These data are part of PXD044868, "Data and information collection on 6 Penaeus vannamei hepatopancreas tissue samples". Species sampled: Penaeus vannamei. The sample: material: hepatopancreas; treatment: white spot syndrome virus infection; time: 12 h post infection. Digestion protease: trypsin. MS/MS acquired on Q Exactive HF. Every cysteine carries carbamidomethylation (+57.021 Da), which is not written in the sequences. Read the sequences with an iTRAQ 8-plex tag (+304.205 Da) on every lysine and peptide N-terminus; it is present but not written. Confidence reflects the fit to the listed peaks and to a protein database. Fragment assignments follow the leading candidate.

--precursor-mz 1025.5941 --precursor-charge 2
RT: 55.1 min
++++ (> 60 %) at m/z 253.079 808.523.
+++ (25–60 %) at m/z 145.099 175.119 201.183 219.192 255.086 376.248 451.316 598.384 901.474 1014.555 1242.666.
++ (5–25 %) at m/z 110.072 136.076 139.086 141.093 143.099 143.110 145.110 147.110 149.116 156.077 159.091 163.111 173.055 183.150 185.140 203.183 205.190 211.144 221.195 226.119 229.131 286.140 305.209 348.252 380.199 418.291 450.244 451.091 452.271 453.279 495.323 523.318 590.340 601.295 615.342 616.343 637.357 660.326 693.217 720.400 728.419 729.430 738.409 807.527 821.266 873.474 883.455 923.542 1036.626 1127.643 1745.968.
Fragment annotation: imm. Y = 136.076, a1 = 348.252, b1 = 376.248, y1 = 451.316, a2 = 495.323, b2 = 523.318, y2 = 598.384, b3 = 637.357, b4-18 = 720.400, b4 = 738.409, y4 = 808.523, a5 = 873.474, b5-18 = 883.455, b5 = 901.474, y5 = 923.542, b6 = 1014.555, y6 = 1036.626, b7 = 1127.643, b8 = 1242.666
Proposed peptides:
1. AFNTYILDPIFK [near certain, 99%]
Formula: C85[13C]14H152N20[15N]2O24
Calculated monoisotopic mass: 2049.1760 Da
Mass error: -1.2 ppm
Matched intensity: 40%
Measured neutral mass: 2049.174 Da